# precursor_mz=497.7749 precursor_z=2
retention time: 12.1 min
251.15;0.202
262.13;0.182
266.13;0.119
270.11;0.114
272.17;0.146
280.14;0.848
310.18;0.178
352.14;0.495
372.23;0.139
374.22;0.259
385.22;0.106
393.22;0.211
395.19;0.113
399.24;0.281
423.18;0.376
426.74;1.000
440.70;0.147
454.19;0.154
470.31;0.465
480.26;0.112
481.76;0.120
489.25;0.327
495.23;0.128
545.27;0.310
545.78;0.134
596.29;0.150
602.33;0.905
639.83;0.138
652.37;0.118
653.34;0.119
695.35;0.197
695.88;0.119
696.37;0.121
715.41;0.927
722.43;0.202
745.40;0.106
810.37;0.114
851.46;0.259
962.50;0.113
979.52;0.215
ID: AAHLLDQAR
Confidence: 99%
Elemental formula: C42H71N15O13; Calculated mass: 993.5356 Da; Precursor error: -0.3 ppm; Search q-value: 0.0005; Protein: ABC transporter, ATP-binding protein (MXAN_3986, Q1D5A7); Residues: 223-231; Taxon: Myxococcus xanthus; Neutral mass: 993.535 Da; Order taken from the database: Q7-R9
Annotated peaks: 426.74 is y7++ | 715.41 is y6 | 602.33 is y5 | 280.14 is b3 | 489.25 is y4 | 374.22 is y3 | 393.22 is b4 | 251.15 is internal HL | 262.13 is b3-H2O

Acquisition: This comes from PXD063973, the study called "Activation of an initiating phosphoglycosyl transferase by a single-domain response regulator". Biological source: Myxococcus xanthus DK 1622. The proteins underwent trypsin digestion. Which instrument and fragmentation? Orbitrap Exploris 480 and HCD.